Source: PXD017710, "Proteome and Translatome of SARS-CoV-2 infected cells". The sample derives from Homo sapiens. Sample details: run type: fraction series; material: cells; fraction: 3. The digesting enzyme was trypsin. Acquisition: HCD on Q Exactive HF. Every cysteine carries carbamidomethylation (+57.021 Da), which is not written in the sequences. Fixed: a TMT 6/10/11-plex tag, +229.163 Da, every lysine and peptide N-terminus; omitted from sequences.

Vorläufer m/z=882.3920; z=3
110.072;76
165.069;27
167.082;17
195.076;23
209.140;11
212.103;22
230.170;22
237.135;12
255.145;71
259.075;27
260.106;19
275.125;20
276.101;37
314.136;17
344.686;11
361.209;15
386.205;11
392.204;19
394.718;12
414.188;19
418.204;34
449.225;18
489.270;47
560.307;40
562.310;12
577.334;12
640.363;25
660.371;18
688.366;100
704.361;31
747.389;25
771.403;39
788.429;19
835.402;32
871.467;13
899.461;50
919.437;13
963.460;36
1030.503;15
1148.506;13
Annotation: 255.145 y2 | 392.204 y3 | 449.225 y4 | 562.310 y5 | 747.389 y8 | 919.437 y10 | 1148.506 y13 | 361.209 b1 | 489.270 b2 | 560.307 b3 | 688.366 b4 | 835.402 b5 | 963.460 b6 | 237.135 y2-H2O | 771.403 b5-CH4SO | 899.461 b6-CH4SO | 1030.503 b7-CH4SO | 660.371 a4 | 260.106 internal QM | 275.125 internal HH | 276.101 internal QM[Oxidation] | 110.072 H immonium | 230.170 whole tag
Top hit: MQAQM[Oxidation]QMQM[Oxidation]QGGDGDGGALGHHV
Conf.: 0.60
Runners-up: MQAQM[Oxidation]QM[Oxidation]QMQGGDGDGGALGHHV 0.40
Protein: Septin-2 (SEPTIN2, Q15019) | Taxon: Homo sapiens | Observed mass: 2644.154 Da